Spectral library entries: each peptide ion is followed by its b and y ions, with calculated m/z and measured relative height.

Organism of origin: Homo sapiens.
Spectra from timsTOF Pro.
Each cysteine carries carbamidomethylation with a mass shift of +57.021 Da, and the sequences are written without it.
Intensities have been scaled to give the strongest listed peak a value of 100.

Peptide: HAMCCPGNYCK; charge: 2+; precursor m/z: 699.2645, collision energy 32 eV
340.144	14	b3
500.174	100	b4
584.250	36	y4
660.205	61	b5
738.324	29	y6
898.355	12	y7
928.322	11	b8
1058.385	56	y8
1189.426	48	y9
1260.463	65	y10

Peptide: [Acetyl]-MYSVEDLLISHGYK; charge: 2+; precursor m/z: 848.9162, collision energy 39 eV
337.122	31	b2
424.154	27	b3
523.222	13	b4
591.289	81	y5
704.373	72	y6
767.292	100	b6
817.457	64	y7
930.541	36	y8
1045.568	36	y9
1174.610	55	y10
1273.679	31	y11
1360.711	13	y12

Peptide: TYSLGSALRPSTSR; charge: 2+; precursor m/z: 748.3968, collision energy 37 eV
262.151	75	y2
265.118	61	b2
352.150	89	b3
363.199	22	y3
450.231	84	y4
465.234	38	b4
522.256	47	b5
547.283	100	y5
609.288	22	b6
680.325	39	b7
703.385	52	y6
816.469	41	y7
887.506	47	y8
949.510	88	b9
974.538	40	y9
1031.559	41	y10
1133.595	35	b11
1231.675	25	y12
1234.643	9	b12
1321.675	56	b13